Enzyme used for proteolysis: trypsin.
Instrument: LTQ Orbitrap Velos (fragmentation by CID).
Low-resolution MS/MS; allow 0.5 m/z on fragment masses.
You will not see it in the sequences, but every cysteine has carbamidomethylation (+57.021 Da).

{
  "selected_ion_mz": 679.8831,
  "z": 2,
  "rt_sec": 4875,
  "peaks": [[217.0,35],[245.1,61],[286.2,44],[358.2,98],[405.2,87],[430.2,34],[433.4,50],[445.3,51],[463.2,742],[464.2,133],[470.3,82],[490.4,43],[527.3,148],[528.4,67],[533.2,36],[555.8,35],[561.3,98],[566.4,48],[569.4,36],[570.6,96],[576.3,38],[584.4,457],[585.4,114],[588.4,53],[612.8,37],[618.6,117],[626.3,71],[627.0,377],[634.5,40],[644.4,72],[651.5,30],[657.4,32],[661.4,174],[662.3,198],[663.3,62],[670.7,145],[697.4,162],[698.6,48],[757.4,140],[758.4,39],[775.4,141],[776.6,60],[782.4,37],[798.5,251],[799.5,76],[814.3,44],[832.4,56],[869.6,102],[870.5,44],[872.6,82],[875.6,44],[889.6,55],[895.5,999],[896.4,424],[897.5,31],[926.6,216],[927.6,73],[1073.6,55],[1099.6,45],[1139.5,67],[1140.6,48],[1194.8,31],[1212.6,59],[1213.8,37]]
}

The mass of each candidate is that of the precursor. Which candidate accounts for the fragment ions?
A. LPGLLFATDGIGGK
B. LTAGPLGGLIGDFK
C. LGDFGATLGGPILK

Final answer: C, LGDFGATLGGPILK.

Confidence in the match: 0.99
Peak annotations: 286.2 is b3; 405.2 is a4; 470.3 is y4; 490.4 is b5; 527.3 is y5; 528.4 is y5 M+1; 533.2 is a6; 561.3 is b6; 566.4 is y6-H2O; 584.4 is y6; 585.4 is y6 M+1; 644.4 is b7-H2O; 662.3 is b7; 663.3 is b7 M+1; 670.7 is parent-H2O++; 697.4 is y7; 698.6 is y7 M+1; 757.4 is b8-H2O; 758.4 is b8-H2O M+1; 775.4 is b8; 776.6 is b8 M+1; 798.5 is y8; 799.5 is y8 M+1; 832.4 is b9; 869.6 is y9; 870.5 is y9 M+1; 926.6 is y10; 927.6 is y10 M+1; 1073.6 is y11; 1099.6 is b12; 1212.6 is b13